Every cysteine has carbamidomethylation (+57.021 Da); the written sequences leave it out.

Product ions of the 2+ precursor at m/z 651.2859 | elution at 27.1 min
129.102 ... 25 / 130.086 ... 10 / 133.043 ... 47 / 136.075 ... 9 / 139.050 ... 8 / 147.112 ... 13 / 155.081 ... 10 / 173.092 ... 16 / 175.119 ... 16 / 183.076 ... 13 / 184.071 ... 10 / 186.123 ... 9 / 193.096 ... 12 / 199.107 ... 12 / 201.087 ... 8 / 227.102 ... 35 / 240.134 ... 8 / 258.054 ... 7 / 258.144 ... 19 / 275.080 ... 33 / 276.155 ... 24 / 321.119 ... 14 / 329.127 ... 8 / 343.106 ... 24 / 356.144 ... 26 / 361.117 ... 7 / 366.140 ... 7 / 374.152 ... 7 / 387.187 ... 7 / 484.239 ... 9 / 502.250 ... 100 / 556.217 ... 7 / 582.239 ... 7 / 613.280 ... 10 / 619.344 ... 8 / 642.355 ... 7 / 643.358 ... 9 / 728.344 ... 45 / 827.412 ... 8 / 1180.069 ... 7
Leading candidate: EACNVPEPEEK (0.99)
Formula: C53H84N14O22S | Cleavages seen: 7 of 10 | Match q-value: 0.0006 | From protein: Ras GTPase-activating-like protein IQGAP2 (IQGAP2, Q13576) | Measured neutral mass: 1300.557 Da
Marked peaks:
502.25	y_4
133.04	C(cam) immonium
728.34	y_6
227.10	int PE
275.08	int CN
356.14	int EPE
129.10	y_1-H2O
276.16	y_2
343.11	b_3-H2O
258.14	y_2-H2O
173.09	a_2
147.11	y_1
183.08	b_2-H2O
199.11	int PE-CO
613.28	y_5-H2O
130.09	y_1-NH3
484.24	y_4-H2O
827.41	y_7
201.09	b_2
582.24	int PEPEE
361.12	b_3
556.22	b_5-H2O
387.19	y_3-H2O

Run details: The origin of the sample is Homo sapiens. The digestion used trypsin. The measurements used Q Exactive HF as the mass spectrometer and HCD for fragmentation.